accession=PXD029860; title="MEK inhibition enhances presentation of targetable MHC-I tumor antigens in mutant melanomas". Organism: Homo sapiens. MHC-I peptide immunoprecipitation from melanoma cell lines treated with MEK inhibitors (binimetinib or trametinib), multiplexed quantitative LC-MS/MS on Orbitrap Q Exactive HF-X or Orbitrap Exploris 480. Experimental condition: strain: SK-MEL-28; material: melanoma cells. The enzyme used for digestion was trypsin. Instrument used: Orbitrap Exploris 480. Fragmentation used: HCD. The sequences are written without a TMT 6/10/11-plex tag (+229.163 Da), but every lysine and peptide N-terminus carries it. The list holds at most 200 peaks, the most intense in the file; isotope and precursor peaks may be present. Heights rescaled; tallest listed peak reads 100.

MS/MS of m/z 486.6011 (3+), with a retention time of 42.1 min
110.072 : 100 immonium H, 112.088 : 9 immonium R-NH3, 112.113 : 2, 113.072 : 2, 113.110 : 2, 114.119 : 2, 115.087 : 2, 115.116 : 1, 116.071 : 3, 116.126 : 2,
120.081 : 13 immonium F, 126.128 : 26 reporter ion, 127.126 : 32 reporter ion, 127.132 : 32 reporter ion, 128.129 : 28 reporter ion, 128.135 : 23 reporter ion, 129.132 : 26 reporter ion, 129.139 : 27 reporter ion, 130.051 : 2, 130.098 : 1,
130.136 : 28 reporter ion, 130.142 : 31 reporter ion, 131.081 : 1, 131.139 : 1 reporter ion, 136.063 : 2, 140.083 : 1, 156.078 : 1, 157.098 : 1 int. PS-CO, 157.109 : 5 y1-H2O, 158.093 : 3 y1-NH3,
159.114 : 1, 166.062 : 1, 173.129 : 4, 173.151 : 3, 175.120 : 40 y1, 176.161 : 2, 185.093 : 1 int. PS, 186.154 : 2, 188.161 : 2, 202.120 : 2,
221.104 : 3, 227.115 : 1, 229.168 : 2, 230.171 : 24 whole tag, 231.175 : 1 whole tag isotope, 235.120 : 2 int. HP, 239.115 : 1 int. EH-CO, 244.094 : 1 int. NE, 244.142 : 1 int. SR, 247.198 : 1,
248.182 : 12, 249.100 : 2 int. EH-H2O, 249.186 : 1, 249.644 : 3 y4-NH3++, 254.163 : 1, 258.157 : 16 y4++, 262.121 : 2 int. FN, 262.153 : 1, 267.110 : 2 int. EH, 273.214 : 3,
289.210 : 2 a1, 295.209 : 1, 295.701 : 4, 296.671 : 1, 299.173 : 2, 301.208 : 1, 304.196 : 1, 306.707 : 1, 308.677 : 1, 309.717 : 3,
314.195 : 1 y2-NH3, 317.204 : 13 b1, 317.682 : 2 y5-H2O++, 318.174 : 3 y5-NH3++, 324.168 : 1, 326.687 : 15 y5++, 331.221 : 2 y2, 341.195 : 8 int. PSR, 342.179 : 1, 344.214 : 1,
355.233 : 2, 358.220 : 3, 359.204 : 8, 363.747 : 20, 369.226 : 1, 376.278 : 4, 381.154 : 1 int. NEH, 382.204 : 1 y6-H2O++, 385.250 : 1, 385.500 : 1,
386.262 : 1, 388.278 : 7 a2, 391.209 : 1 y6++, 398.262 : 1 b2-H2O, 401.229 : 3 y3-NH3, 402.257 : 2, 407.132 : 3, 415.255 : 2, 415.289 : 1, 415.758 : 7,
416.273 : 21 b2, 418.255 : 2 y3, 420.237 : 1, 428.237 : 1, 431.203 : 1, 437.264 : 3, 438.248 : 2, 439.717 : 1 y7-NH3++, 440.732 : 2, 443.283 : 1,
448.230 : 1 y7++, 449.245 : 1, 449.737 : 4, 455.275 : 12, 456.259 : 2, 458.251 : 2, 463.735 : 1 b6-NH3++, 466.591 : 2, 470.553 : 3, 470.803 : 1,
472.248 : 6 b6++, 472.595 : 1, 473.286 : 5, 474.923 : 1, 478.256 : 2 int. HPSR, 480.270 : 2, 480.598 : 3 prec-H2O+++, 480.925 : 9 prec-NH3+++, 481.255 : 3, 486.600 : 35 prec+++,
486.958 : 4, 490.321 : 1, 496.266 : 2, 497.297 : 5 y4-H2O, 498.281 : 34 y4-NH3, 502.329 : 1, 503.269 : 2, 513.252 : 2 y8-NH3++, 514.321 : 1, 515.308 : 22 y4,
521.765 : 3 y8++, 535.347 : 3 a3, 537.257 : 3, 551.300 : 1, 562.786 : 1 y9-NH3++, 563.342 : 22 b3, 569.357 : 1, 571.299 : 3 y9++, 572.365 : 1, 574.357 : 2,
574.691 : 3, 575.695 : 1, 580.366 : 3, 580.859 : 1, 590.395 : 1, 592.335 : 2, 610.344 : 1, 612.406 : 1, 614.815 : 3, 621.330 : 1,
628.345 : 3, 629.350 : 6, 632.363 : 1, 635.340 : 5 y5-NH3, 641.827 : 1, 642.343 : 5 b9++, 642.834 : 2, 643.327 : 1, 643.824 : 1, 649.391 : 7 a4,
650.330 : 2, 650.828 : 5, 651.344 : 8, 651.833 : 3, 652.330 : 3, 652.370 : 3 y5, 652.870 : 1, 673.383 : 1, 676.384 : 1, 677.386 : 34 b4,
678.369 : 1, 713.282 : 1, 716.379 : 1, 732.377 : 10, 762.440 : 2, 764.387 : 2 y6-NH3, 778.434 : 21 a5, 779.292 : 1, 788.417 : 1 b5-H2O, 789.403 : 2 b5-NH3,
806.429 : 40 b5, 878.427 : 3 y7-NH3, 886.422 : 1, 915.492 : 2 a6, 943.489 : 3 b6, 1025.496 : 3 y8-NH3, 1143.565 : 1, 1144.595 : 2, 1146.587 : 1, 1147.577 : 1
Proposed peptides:
1. SVFNEHPSRR, probability 0.99
Error: +5.3 ppm
Intensity explained: 74%
Cleavages seen: 9 of 9
Protein: LIX1-like protein (LIX1L, Q8IVB5)
Position in protein: 172-181
Protein's organism: Homo sapiens
Peptide ends: one end was not made by the enzyme
Order taken from the database: none